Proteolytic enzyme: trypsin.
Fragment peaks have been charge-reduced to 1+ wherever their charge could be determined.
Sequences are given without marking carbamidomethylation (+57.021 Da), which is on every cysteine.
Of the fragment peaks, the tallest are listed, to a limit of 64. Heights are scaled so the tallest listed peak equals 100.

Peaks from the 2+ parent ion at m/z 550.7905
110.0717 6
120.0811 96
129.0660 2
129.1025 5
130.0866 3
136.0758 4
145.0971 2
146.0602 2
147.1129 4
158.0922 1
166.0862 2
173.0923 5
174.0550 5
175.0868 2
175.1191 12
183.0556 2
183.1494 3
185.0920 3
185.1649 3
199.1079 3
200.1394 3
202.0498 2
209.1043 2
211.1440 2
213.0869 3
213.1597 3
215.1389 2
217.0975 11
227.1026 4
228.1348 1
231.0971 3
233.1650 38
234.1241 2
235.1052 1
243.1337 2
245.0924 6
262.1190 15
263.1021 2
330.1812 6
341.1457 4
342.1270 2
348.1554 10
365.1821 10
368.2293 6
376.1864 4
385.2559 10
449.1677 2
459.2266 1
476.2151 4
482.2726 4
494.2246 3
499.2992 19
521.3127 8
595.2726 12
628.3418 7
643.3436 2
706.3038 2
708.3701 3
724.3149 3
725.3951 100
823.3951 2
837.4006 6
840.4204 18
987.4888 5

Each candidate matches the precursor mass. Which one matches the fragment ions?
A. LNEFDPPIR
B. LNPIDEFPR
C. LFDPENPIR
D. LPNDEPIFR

The peptide is LFDPENPIR (C). The b and y ions that match come to 4 for A, 3 for B, 8 for C and 3 for D.

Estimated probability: 0.99
Matched peaks:
mz,ion
175.1191,y1
385.2559,y3
499.2992,y4
628.3418,y5
725.3951,y6
840.4204,y7
987.4888,y8
376.1864,b3
158.0922,y1-17
368.2293,y3-17
482.2726,y4-17
708.3701,y6-17
823.3951,y7-17
233.1650,a2
183.1494,int(PI-28)
185.0920,int(DP-28)
199.1079,int(PE-28)
211.1440,int(PI)
213.0869,int(DP)
227.1026,int(PE)
263.1021,int(FD)
341.1457,int(PEN)
342.1270,int(DPE)
120.0811,immonium F